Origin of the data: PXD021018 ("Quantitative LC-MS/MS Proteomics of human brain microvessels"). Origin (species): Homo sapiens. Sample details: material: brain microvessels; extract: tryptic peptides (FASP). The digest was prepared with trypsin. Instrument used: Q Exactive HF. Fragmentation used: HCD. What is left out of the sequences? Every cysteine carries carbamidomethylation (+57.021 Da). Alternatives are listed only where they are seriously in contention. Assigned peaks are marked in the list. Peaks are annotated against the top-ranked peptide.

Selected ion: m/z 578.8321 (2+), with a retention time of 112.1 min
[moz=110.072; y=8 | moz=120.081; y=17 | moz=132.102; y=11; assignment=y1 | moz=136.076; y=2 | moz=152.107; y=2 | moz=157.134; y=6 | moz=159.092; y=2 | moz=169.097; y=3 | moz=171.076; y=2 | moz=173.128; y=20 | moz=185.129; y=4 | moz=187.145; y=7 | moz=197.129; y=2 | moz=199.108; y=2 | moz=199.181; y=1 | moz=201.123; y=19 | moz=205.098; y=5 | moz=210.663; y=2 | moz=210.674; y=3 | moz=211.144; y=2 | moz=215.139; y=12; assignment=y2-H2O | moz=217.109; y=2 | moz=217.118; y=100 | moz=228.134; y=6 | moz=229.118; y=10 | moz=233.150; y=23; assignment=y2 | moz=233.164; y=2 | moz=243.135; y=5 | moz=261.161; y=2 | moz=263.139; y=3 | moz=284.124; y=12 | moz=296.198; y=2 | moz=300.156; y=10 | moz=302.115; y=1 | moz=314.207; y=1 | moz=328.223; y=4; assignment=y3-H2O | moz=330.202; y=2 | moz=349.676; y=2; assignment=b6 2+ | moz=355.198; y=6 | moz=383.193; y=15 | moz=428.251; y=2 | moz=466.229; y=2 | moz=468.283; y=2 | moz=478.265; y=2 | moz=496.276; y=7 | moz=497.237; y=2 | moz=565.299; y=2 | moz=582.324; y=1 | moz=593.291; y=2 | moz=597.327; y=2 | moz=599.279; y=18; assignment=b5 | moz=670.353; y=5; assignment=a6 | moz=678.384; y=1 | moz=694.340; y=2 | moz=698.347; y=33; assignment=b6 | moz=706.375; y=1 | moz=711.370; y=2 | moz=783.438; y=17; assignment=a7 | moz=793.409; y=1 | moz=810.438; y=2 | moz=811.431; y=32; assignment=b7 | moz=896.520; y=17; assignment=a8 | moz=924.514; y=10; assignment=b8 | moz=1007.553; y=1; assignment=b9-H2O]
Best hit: RESPEVLLTL
How sure: 0.99
Alternative assignments: n/a
Chemical formula: C51H89N13O17
Precursor error: -0.3 ppm
Intensity explained: 37%
Bond coverage: 5 of 9
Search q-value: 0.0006
Source protein: Cytoplasmic dynein 1 heavy chain 1 (DYNC1H1, Q14204)
Taxon: Homo sapiens
Neutral mass: 1155.650 Da